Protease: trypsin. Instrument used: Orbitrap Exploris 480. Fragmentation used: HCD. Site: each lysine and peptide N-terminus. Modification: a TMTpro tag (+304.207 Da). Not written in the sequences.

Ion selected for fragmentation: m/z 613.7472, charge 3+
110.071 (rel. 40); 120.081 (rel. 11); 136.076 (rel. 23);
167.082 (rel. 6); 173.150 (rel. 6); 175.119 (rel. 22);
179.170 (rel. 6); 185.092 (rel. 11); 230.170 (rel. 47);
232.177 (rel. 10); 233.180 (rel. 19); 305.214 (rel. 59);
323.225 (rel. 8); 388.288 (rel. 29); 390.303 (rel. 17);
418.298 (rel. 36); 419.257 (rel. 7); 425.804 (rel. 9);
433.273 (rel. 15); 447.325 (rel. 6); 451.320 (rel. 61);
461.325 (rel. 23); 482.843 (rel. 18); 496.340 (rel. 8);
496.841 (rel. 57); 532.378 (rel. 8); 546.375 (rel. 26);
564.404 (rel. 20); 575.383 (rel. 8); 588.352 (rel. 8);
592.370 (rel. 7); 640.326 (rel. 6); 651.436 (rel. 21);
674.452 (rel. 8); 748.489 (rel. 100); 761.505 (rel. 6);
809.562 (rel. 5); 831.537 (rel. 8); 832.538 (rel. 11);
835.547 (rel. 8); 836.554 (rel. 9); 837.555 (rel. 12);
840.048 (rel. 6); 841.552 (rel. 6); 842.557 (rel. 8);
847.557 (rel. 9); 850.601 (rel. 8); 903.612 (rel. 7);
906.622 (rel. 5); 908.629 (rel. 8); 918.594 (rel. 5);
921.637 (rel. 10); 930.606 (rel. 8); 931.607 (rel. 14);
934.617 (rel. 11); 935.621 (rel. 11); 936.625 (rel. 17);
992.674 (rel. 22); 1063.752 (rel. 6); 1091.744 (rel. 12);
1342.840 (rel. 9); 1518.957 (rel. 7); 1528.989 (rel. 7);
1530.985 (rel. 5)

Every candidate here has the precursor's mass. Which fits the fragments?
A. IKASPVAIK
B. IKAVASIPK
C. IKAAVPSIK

Choose C, IKAAVPSIK. Tally of matched b and y ions: 8 for A, 10 for B and 15 for C.

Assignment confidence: near certain, 99%
Fragment matches:
451.320  y1
564.404  y2
651.436  y3
748.489  y4
847.557  y5
918.594  y6
418.298  b1
850.601  b2
425.804  b2++
921.637  b3
461.325  b3++
992.674  b4
496.841  b4++
1091.744  b5
546.375  b5++
390.303  a1
1063.752  a5
167.082  internal PS-H2O
185.092  internal PS
575.383  internal KAA
674.452  internal KAAV
305.214  cleaved tag